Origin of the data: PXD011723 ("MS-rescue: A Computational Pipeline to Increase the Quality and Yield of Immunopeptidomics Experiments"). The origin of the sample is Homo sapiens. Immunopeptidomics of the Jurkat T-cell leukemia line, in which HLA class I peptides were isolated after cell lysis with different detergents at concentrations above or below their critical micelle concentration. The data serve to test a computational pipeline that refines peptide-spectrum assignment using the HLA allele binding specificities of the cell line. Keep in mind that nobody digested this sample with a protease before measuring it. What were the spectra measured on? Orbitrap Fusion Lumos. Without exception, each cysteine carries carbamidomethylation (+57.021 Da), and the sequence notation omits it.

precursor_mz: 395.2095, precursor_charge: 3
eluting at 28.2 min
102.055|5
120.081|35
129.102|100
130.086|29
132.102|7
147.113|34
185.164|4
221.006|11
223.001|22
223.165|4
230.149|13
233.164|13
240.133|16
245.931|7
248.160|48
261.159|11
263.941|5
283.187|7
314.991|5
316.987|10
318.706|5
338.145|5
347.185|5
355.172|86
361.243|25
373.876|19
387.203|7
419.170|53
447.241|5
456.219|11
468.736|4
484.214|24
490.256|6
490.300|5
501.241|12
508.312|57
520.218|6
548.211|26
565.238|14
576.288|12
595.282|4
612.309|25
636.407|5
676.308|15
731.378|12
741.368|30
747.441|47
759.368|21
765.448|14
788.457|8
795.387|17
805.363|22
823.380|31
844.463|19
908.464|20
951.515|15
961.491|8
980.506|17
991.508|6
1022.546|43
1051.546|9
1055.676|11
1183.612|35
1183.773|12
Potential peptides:
- RM(ox)DEKFLTK (confident, 99%)
Precursor mass error: -0.0 ppm | Explained intensity: 63% | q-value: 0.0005 | Source protein: Centrosome-associated protein 350 (CEP350, Q5VT06) | Protein positions: 1852-1860 | Protein's organism: Homo sapiens | Measured neutral mass: 1182.607 Da | Residues whose order the peaks leave open: R1-D3
Fragment annotation: y1-H2O (129.102) | b3-CH4SO (355.172) | y4 (508.312) | b3 (419.170) | y2 (248.160) | y6-H2O (747.441) | parent (1183.612) | imm(F) (120.081) | y1 (147.113) | b6 (823.380) | y1-NH3 (130.086) | b4 (548.211) | y3 (361.243) | b5-CH4SO (612.309) | b4-CH4SO (484.214) | b6-H2O (805.363) | parent-CH4SO³⁺ (373.876) | b5 (676.308) | y6 (765.448) | y2-H2O (230.149) | a4 (520.218) | y5 (636.407) | imm(E) (102.055) | y4-H2O (490.300) | y5²⁺ (318.706) | b7²⁺ (468.736)